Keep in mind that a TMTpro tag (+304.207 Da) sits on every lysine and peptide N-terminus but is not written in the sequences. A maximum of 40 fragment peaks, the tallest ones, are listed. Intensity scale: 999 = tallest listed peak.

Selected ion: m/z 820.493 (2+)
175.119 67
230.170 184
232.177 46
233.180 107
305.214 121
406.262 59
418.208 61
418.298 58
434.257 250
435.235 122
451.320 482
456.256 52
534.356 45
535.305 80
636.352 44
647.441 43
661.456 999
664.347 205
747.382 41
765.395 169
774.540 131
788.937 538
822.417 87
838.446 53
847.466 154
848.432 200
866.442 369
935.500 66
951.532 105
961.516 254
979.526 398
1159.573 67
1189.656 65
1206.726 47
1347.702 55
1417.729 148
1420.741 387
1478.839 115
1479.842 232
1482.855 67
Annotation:
m/z 305.21: whole tag
m/z 406.26: a1
m/z 434.26: b1
m/z 451.32: y1
m/z 535.31: b2
m/z 636.35: a3
m/z 661.46: y3
m/z 664.35: b3
m/z 747.38: b4-H2O
m/z 765.40: b4
m/z 774.54: y4
m/z 838.45: a5
m/z 848.43: b5-H2O
m/z 866.44: b5
m/z 951.53: a6
m/z 961.52: b6-H2O
m/z 979.53: b6
m/z 1189.66: b8
m/z 1206.73: y8
Interpretation: ETETTLPIK
Certainty: 0.99
Next best: none
Modifications: only the fixed ones
Calculated mass: 1638.9689 Da
Bonds covered: 7 of 8
Neutral mass: 1638.971 Da
Order not fixed by the main ion series: P7-I8

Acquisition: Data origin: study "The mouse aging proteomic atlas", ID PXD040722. Sample source (organism): Mus musculus. Sample conditions: strain: C57BL/6J; genotype: wild type; mixed in run: ages 6, 15, 24 and 30 months. Digested with trypsin. The mass spectrometer used for acquisition was Orbitrap Fusion Lumos.